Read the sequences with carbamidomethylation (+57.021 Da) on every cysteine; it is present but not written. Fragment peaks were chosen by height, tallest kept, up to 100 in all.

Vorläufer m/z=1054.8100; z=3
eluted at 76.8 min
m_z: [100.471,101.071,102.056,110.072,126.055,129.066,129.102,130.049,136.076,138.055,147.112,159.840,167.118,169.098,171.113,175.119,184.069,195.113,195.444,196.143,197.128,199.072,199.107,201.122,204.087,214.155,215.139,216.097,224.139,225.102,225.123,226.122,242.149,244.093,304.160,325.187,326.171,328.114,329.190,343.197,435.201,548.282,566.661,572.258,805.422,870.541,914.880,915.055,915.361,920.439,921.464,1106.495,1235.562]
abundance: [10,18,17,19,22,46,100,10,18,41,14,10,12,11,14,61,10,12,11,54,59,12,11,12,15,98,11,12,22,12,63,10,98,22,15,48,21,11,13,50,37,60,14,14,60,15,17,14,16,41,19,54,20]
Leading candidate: QLTPPEGSSKSEQDQAENEGEDSAVLMER picked at isotope +1 (0.60); else QLTPPEGSSKSEQDQAEN(+0.98)EGEDSAVLMER (0.10); else QLTPPEGSSKSEQDQ(+0.98)AENEGEDSAVLMER (0.10); else QLTPPEGSSKSEQ(+0.98)DQAENEGEDSAVLMER (0.05)
Observed mass: 3161.408 Da (M+1 peak)
Peak labels for the first candidate: 175.119 (y1), 304.160 (y2), 435.201 (y3), 548.282 (y4), 805.422 (y7), 920.439 (y8), 1235.562 (y11), 242.149 (b2), 343.197 (b3), 224.139 (b2-H2O), 225.123 (b2-NH3), 325.187 (b3-H2O), 326.171 (b3-NH3), 101.071 (a1), 214.155 (a2), 167.118 (internal-PP-CO), 171.113 (internal-AV), 195.113 (internal-PP), 197.128 (internal-LT-H2O), 199.107 (internal-TP), 215.139 (internal-LT), 216.097 (internal-QD-CO), 244.093 (internal-QD), 102.056 (immonium E)

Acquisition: Source species: Homo sapiens. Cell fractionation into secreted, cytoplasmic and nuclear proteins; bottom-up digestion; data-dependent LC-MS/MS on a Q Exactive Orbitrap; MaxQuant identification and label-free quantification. Sample conditions: strain: primary human umbilical vein endothelial cells (HUVEC); material: cells; extract: nuclear protein fraction; treatment: untreated control; method: Q Exactive, data-dependent label-free. The protein sample was treated with trypsin for digestion. Ions fragmented via HCD.